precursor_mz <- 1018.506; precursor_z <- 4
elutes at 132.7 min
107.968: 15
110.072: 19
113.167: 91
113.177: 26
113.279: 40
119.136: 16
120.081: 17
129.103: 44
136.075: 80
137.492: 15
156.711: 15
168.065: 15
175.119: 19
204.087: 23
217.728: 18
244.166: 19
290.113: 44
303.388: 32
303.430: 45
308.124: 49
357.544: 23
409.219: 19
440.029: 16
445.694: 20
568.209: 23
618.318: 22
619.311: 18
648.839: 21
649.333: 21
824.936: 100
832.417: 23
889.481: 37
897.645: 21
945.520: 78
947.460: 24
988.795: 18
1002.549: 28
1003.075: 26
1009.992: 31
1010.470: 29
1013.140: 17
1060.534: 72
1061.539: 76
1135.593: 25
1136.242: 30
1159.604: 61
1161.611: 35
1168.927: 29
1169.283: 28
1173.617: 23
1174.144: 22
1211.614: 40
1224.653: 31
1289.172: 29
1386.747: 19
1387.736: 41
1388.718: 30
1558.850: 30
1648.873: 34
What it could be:
- GSYMEVEDNRSQVETDDLILKPGVVHVIDVDRGEEK	90%
Modifications: none; Formula: C173H280N48O63S; Explained intensity: 45%; Cleavages seen: 13 of 35; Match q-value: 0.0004; Protein match: Aquaporin-4 (AQP4, P55087); Position in protein: 275-310; Precursor neutral mass: 4069.995 Da; Order not shown by the fragments: G1-Y3, E7-T15, D16-I19, L20-K21, P22-V25, V30-D31, R32-K36
Peak identities: 618.318 -> y5+ | 832.417 -> y7+ +VD | 947.460 -> y8+ +D | 1060.534 -> y9+ +I | 1159.604 -> y10+ +V | 648.839 -> y11++ +H | 1648.873 -> y15+ | 824.936 -> y15++ | 945.520 -> y17++ +LK | 1173.617 -> y21++ | 1135.593 -> y30+++ | 1211.614 -> y32+++ +EV | 308.124 -> b3+ +GSY | 568.209 -> b5+ +ME | 129.103 -> y1-H2O+ | 290.113 -> b3-H2O+ | 110.072 -> Imm-H | 136.075 -> Imm-Y | 1061.539 -> y9+ isotope

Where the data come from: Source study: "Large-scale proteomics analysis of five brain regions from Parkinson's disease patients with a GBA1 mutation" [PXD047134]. The sample was obtained from Homo sapiens. Sample details: material: brain tissue; clinical group: idiopathic Parkinson's disease. The proteins underwent trypsin digestion. Note that the data were acquired on Q Exactive HF with HCD fragmentation.